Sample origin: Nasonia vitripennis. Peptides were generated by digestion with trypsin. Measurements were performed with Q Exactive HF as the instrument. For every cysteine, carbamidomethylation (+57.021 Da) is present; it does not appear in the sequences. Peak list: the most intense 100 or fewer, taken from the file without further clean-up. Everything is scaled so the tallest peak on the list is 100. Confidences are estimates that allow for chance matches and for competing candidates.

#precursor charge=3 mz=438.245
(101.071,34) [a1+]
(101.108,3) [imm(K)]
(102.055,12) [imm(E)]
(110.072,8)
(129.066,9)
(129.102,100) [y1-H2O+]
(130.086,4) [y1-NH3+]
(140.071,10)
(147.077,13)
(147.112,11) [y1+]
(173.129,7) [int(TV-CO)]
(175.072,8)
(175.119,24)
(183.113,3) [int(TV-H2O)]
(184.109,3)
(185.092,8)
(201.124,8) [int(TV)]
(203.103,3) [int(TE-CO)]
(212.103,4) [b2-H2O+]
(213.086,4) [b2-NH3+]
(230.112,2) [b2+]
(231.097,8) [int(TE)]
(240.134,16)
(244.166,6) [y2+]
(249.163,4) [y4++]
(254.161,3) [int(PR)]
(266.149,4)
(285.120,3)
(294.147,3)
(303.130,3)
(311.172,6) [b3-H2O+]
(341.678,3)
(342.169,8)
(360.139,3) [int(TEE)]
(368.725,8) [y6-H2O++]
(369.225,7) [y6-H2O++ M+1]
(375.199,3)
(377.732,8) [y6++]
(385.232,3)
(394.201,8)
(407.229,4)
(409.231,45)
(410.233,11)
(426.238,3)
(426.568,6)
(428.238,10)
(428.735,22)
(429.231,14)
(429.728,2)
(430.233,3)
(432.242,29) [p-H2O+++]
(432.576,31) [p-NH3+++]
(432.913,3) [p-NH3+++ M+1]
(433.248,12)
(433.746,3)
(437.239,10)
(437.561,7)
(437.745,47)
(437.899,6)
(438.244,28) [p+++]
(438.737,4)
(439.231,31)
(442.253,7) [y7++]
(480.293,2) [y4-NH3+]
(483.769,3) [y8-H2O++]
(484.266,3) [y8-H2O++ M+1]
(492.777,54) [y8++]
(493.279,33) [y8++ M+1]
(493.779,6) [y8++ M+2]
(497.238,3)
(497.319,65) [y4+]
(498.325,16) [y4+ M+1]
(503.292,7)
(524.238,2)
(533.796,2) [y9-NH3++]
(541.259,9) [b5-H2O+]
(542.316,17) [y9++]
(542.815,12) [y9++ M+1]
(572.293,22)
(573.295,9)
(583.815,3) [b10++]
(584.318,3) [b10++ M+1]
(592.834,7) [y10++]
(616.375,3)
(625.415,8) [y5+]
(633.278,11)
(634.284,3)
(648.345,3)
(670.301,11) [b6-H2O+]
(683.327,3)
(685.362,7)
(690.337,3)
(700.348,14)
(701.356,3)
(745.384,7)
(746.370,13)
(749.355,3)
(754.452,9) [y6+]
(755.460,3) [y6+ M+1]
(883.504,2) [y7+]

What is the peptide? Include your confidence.
* QTVTEEKPRPK (0.99)
Probably mixed in: SSQYPHR, charge 2, m/z 437.71; its peaks: 175.072 b2+, 175.119 y1+, 303.130 b3+, 409.231 y3+, 572.293 y4+, 700.348 y5+